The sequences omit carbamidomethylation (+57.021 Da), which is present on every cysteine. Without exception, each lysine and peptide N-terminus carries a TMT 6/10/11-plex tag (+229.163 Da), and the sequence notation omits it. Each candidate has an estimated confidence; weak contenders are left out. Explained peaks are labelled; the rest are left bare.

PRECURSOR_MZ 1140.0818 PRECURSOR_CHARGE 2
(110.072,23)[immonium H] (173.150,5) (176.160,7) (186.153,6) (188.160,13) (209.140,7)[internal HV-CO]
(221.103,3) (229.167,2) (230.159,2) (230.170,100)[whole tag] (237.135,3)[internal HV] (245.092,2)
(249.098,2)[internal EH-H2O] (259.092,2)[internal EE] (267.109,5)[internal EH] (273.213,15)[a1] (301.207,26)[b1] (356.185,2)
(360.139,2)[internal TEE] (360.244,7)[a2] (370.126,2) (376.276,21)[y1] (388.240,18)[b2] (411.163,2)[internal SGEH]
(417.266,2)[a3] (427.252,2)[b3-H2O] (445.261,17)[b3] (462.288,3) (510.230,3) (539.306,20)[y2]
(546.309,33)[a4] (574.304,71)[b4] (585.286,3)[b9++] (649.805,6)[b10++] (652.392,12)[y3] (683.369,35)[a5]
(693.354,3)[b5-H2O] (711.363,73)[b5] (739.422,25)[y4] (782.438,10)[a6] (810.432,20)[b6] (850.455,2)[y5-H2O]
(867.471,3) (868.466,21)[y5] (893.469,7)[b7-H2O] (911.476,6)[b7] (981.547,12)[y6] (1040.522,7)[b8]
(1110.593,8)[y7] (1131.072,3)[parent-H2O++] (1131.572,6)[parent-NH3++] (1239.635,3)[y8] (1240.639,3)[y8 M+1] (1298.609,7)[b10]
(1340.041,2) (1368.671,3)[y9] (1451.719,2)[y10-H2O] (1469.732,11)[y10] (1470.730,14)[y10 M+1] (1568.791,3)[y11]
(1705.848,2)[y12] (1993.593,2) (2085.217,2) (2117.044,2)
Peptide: ASGEHVTEEEIESLM(diox)K [0.90]
Chemical formula: C90[13C]8H161N21[15N]2O36S
Matched intensity: 92%
Bonds covered: 15 of 15
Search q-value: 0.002
Species: Mus musculus
Order not shown by the fragments: none

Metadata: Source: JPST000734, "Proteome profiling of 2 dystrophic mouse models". The sample originates from Mus musculus. The sample: strain: C57BL/6 background; material: tibialis anterior muscle; health: mixed: healthy and Duchenne muscular dystrophy models; multiplexed genotypes: wild type, mdx, mdx52 (3 mice each); fraction: IEF fraction 39. Proteolytic enzyme: trypsin. Instrument: Q Exactive (fragmentation by HCD).